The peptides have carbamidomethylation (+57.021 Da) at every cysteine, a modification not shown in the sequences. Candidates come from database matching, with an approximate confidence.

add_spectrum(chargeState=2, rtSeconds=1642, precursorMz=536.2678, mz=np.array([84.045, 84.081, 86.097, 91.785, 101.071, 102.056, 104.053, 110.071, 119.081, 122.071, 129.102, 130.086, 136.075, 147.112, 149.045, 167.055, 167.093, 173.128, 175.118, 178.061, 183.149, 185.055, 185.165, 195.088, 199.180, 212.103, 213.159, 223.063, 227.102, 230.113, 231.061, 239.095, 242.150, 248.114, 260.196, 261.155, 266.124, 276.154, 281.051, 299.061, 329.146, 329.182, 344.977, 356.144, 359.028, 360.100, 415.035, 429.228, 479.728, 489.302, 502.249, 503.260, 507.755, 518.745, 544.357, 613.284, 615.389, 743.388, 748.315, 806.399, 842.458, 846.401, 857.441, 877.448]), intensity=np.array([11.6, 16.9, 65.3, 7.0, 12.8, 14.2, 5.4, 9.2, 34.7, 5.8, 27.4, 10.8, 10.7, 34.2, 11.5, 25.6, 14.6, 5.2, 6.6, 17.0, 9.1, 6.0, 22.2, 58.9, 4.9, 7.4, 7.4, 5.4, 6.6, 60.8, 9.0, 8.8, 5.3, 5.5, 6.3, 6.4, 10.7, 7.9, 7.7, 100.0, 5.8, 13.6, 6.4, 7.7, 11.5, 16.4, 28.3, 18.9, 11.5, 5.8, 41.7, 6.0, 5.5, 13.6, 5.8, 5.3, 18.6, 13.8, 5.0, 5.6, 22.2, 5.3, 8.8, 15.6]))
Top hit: GHADMASAALK, 99%
Formula: C44H74N14O15S
Bond coverage: 6 of 10
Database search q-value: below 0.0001
From protein: Glycerophosphodiester phosphodiesterase 1 (Gde1, Q9JL56)
Location: 177-187
Precursor neutral mass: 1070.521 Da
Stretches of unproven order: D4-A6, S7-A9
Peak annotations:
m/z 84.081: imm. K-NH3
m/z 86.097: imm. L/I
m/z 104.053: imm. M
m/z 110.071: imm. H
m/z 129.102: y1-H2O
m/z 130.086: y1-NH3
m/z 147.112: y1
m/z 167.093: a2
m/z 195.088: b2
m/z 212.103: int. ASA-H2O
m/z 230.113: int. ASA
m/z 248.114: b3-H2O
m/z 260.196: y2
m/z 266.124: b3
m/z 489.302: y5
m/z 507.755: y10²⁺
m/z 806.399: y8
m/z 877.448: y9

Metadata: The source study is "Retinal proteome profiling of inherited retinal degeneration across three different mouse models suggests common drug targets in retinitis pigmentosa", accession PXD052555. The origin of the sample is Mus musculus. Sample details: material: retina; genotype: wild type; health: healthy; time: postnatal day 38; setting: dark rearing to postnatal day 28, then cyclic light rearing for 9 days; sex: female. For digestion, trypsin was used. Fragment spectra were generated by HCD and measured on Q Exactive.